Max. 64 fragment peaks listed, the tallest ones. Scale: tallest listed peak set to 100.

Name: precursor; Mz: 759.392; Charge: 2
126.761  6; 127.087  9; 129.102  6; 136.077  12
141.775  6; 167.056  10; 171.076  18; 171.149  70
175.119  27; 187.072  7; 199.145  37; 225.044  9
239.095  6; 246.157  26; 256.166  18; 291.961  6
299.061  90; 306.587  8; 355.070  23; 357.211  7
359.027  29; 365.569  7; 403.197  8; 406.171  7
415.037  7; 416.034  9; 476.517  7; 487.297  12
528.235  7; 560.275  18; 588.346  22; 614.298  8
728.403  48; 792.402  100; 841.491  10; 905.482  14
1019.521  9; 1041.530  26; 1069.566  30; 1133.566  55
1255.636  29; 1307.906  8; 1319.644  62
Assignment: VVGEGGNLGM(+15.99)TQLAR (confidence 99%)
PTMs: oxidation on M10
Formula: C62H108N20O22S
Monoisotopic mass: 1516.7668 Da
Species: Pseudomonas aeruginosa
Measured neutral mass: 1516.769 Da
Stretches of unproven order: G9-M10, Q12-L13
Ions assigned: 175.119 [y1], 246.157 [y2], 487.297 [y4], 588.346 [y5], 792.402 [y7], 905.482 [y8], 1019.521 [y9], 1133.566 [y11], 1319.644 [y13], 199.145 [b2], 256.166 [b3], 728.403 [y7-CH4SO], 841.491 [y8-CH4SO], 1255.636 [y13-CH4SO], 171.149 [a2], 187.072 [int. GE]

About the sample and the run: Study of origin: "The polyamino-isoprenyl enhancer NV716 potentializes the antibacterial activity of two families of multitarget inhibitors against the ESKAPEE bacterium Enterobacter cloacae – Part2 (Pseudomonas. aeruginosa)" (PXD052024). Sample species: Pseudomonas aeruginosa BWHPSA046. Protein digestion was performed with trypsin. These spectra were measured on Q Exactive Plus. Note that fragments of known charge are reported as if singly charged.